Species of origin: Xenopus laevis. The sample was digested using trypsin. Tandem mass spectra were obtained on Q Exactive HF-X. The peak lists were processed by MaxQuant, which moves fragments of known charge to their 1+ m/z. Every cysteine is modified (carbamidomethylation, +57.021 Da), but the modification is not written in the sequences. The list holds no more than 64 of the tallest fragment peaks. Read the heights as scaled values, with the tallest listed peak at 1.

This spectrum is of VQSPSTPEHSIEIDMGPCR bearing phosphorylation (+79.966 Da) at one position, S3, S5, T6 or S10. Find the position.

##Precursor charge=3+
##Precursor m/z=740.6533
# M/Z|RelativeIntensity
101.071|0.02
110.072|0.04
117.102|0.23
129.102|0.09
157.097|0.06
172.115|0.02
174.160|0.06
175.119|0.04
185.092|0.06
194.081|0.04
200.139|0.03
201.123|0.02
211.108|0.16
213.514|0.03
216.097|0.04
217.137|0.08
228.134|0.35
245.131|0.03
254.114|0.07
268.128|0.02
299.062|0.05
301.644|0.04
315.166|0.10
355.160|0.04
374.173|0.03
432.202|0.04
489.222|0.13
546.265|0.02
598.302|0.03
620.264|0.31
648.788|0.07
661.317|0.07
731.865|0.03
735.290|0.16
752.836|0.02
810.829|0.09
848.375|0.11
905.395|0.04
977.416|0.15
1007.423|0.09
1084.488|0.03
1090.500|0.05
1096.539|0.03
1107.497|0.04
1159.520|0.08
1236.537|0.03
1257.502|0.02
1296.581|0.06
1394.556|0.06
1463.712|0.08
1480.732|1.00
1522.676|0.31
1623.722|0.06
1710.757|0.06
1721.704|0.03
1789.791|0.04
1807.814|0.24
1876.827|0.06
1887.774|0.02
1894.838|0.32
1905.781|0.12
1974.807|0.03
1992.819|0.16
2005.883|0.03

Ion evidence (y13^2 at 810.829, y10 at 1257.502 and y11 at 1394.556) fits S10, not T6. Supporting ion data: y13^2 at 810.829, y11 at 1394.556 and y14 at 1721.704. Fit: S10, not S5. Evidence: b3 at 315.166, y13^2 at 810.829 and y16 at 1905.781. Fits S10. Does not fit S3. S10 is the modified position, so the peptide reads VQSPSTPEHS[Phospho]IEIDMGPCR.

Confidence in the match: very high, 99%
What each peak is:
228.134 → b2
1894.838 → y17-H3PO4
1522.676 → y13-H3PO4
620.264 → y5
1807.814 → y16-H3PO4
1992.819 → y17
735.290 → y6
211.108 → b2-NH3
977.416 → y8
489.222 → y4
1905.781 → y16
848.375 → y7
315.166 → b3
810.829 → y13^2
1159.520 → y10-H3PO4
648.788 → y11-H3PO4^2
1296.581 → y11-H3PO4
1623.722 → y14-H3PO4
157.097 → int(SP-CO)
185.092 → int(SP)
1710.757 → y15-H3PO4
1394.556 → y11
1090.500 → y9
110.072 → imm(H)
175.119 → y1
432.202 → y3
216.097 → int(QS)
1974.807 → y17-H2O
1721.704 → y14
200.139 → a2
1887.774 → y16-H2O
1257.502 → y10
101.071 → imm(Q)